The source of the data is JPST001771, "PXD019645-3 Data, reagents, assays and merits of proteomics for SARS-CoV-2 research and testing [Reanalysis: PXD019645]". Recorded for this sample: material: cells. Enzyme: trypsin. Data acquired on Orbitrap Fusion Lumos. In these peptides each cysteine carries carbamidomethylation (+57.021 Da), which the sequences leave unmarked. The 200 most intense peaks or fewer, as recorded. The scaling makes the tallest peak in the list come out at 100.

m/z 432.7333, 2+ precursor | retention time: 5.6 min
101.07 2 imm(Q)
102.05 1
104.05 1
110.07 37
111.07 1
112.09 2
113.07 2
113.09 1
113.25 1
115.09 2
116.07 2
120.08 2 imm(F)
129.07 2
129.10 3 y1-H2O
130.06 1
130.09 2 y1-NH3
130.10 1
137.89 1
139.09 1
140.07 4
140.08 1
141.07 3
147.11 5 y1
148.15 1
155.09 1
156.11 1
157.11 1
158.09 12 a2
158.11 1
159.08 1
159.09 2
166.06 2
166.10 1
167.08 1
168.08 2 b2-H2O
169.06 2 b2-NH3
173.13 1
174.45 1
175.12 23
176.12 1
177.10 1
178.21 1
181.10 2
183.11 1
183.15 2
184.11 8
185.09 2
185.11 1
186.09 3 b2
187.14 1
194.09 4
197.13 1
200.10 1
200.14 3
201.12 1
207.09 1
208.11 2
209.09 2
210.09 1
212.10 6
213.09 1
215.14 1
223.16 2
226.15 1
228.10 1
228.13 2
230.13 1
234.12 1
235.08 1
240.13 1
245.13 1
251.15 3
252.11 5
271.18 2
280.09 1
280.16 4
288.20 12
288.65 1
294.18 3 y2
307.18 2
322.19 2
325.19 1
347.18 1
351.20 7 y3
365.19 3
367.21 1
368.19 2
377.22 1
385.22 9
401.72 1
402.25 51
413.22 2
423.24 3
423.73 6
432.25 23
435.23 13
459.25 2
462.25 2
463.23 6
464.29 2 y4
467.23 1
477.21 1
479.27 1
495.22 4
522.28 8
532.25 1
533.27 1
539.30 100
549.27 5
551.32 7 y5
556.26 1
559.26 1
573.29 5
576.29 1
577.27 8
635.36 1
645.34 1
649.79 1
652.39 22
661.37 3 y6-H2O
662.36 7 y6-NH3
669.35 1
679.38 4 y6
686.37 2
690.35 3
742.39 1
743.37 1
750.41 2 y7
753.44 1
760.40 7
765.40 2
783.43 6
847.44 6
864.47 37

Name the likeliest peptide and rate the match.
NAQSLGFK (85%); or TTLM(ox)NIR (10%)
Another sequence also explains some of the peaks.